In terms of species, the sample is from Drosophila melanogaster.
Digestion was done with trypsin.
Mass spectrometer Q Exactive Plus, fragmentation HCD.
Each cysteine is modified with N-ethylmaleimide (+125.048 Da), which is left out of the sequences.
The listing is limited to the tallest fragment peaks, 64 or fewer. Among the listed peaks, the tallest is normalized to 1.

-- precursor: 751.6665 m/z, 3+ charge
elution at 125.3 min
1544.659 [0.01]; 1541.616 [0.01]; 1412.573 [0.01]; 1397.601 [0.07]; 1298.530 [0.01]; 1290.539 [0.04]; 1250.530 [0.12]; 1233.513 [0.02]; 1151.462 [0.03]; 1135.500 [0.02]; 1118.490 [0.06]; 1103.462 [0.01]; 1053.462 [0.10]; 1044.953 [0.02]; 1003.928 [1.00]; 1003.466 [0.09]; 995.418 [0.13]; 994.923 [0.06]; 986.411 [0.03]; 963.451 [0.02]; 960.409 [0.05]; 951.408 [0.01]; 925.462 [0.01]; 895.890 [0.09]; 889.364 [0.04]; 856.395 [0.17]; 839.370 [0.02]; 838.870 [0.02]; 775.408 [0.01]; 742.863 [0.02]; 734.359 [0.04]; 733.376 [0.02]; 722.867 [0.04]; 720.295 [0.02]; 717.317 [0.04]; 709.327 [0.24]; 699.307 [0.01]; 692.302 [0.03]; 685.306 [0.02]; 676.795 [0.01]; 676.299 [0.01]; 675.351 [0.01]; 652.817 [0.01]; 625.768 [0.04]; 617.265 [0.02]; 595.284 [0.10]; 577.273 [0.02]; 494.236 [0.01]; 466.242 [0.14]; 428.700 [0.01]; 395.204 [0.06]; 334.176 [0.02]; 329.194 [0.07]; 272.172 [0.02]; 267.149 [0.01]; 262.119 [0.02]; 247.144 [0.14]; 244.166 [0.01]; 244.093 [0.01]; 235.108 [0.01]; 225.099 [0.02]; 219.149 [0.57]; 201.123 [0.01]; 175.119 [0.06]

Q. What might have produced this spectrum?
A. FVSENRTEGDDFFNEAGYR
Confidence: 99%

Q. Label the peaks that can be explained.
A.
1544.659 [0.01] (b13); 1541.616 [0.01] (?); 1412.573 [0.01] (?); 1397.601 [0.07] (b12); 1298.530 [0.01] (?); 1290.539 [0.04] (y11); 1250.530 [0.12] (b11); 1233.513 [0.02] (y10); 1151.462 [0.03] (?); 1135.500 [0.02] (b10); 1118.490 [0.06] (y9); 1103.462 [0.01] (?); 1053.462 [0.10] (y18^2+); 1044.953 [0.02] (y18-NH3^2+); 1003.928 [1.00] (y17^2+); 1003.466 [0.09] (y8); 995.418 [0.13] (y17-NH3^2+); 994.923 [0.06] (y17-H2O^2+); 986.411 [0.03] (?); 963.451 [0.02] (b8); 960.409 [0.05] (y16^2+); 951.408 [0.01] (y16-H2O^2+); 925.462 [0.01] (?); 895.890 [0.09] (y15^2+); 889.364 [0.04] (?); 856.395 [0.17] (y7); 839.370 [0.02] (y7-NH3); 838.870 [0.02] (y14^2+); 775.408 [0.01] (?); 742.863 [0.02] (?); 734.359 [0.04] (?); 733.376 [0.02] (?); 722.867 [0.04] (?); 720.295 [0.02] (?); 717.317 [0.04] (?); 709.327 [0.24] (y6); 699.307 [0.01] (b12^2+); 692.302 [0.03] (y6-NH3); 685.306 [0.02] (?); 676.795 [0.01] (?); 676.299 [0.01] (?); 675.351 [0.01] (?); 652.817 [0.01] (?); 625.768 [0.04] (b11^2+); 617.265 [0.02] (y10^2+); 595.284 [0.10] (y5); 577.273 [0.02] (y5-H2O); 494.236 [0.01] (?); 466.242 [0.14] (y4); 428.700 [0.01] (y7^2+); 395.204 [0.06] (y3); 334.176 [0.02] (b3); 329.194 [0.07] (?); 272.172 [0.02] (?); 267.149 [0.01] (?); 262.119 [0.02] (internal-FN); 247.144 [0.14] (b2); 244.166 [0.01] (?); 244.093 [0.01] (internal-EN); 235.108 [0.01] (?); 225.099 [0.02] (?); 219.149 [0.57] (a2); 201.123 [0.01] (?); 175.119 [0.06] (y1)

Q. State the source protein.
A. DNA polymerase epsilon catalytic subunit 1 (PolE1, Q9VCN1), residues 16 to 34; it is shared, with other genes numbering 2.